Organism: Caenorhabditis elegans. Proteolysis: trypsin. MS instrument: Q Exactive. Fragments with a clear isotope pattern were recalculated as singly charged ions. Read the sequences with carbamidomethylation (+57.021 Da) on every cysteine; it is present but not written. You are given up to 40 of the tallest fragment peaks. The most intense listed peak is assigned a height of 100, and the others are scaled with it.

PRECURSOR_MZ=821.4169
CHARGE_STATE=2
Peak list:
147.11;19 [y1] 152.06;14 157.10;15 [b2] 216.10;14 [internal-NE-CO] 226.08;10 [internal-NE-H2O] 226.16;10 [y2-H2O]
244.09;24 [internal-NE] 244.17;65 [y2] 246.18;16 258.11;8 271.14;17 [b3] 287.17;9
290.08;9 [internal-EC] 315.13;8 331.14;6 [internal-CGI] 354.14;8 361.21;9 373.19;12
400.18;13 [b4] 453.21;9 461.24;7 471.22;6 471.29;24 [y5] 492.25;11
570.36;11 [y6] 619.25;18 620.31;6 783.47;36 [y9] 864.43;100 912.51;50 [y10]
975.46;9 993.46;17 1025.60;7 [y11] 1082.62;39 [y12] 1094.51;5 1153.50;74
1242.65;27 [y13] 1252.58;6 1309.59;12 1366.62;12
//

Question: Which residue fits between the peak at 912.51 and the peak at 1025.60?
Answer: Taking the difference yields 113.09, in agreement with leucine or isoleucine (L/I), residue mass 113.08.

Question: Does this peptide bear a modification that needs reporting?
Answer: No, nothing to report.

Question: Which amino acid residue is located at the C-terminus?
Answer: Lysine (K)

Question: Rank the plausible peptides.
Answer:
1. GVNECGIEGGVVGGIPK, 0.99

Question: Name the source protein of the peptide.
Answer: Peptidase C1A papain C-terminal domain-containing protein (cpr-9, Q20950), residues 334 to 350.

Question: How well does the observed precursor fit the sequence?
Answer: m/z calculated: 821.4169. Resulting error: 0.0 ppm.